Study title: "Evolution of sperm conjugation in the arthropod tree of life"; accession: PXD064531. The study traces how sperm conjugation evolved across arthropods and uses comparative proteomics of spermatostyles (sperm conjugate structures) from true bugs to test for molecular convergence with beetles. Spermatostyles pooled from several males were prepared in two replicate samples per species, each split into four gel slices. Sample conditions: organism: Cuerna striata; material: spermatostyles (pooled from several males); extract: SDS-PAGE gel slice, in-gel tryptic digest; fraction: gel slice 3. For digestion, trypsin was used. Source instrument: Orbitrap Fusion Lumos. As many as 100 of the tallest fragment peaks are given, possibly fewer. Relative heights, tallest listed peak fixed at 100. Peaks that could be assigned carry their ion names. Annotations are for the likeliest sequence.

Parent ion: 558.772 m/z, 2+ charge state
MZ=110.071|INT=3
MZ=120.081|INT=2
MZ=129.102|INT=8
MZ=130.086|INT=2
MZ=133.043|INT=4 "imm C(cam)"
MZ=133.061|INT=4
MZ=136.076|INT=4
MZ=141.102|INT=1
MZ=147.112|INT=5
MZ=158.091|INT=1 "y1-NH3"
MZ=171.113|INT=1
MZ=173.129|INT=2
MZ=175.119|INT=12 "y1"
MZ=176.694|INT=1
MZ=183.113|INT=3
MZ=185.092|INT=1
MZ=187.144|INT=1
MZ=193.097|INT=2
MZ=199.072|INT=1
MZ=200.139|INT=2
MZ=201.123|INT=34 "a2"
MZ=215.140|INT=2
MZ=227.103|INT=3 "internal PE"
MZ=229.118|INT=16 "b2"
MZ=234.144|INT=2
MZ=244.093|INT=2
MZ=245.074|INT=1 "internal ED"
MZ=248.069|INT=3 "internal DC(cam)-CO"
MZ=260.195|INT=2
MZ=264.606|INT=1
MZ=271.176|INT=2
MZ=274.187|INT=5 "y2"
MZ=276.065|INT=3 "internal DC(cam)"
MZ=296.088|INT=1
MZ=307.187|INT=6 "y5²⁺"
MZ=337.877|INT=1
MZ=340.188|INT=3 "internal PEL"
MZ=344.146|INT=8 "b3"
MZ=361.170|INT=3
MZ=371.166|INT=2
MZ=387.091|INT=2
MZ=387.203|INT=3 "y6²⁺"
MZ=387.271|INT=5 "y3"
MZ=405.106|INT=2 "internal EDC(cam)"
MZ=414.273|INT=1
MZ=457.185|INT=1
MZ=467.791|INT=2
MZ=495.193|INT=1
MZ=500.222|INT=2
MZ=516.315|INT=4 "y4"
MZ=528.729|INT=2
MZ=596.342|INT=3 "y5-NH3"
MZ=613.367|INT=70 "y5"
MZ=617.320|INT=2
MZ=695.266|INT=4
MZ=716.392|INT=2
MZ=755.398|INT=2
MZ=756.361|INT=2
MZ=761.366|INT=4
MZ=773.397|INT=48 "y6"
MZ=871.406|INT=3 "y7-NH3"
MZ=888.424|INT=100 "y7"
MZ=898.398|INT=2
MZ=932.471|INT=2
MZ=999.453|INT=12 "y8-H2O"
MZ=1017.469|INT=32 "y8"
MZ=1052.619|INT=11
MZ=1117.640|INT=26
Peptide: VEDC(cam)PELVR
Posterior probability: 99%
PTMs: carbamidomethylation on C4
Molecular formula: C46H77N13O17S
Calculated monoisotopic mass: 1115.5281 Da
Share of listed intensity explained: 75%
Bond coverage: 8 of 8
From protein: NADH dehydrogenase [ubiquinone] 1 beta subcomplex subunit 3 (g.4466, A0A1B6GHE9)
Position in protein: 21-29
Precursor neutral mass: 1115.529 Da